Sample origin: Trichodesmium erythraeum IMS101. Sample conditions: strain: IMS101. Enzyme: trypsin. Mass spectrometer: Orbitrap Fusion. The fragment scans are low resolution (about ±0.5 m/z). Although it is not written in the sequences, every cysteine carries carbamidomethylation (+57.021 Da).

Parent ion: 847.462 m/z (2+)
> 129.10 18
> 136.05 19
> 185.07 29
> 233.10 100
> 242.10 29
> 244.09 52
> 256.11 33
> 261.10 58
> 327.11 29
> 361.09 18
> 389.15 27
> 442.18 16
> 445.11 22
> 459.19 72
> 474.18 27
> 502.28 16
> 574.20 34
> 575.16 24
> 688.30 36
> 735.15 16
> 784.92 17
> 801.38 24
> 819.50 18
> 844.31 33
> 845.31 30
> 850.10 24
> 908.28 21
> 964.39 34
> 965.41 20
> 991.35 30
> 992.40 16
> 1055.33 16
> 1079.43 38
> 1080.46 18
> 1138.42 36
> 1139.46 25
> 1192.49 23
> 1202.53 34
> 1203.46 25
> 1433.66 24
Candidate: FIAGLLDYLNN[Deamidated]SKPK
Match probability: 0.95
Alternatives: n/a
Molecular formula: C79H124N18O23; Matched intensity: 57%; Bonds covered: 10 of 14; Protein match: ATP synthase subunit alpha (atpA, Q112Z6); Protein's organism: Trichodesmium erythraeum; Observed mass: 1692.909 Da
Marked peaks:
129.10 → y1-H2O
136.05 → imm. Y
233.10 → a2
244.09 → y2
261.10 → b2
361.09 → a4
389.15 → b4
442.18 → y4-NH3
459.19 → y4
474.18 → a5
502.28 → b5
574.20 → y5
688.30 → y6
801.38 → y7
964.39 → y8
965.41 → y8 iso1
1079.43 → y9
1080.46 → y9 iso1
1192.49 → y10
1433.66 → y13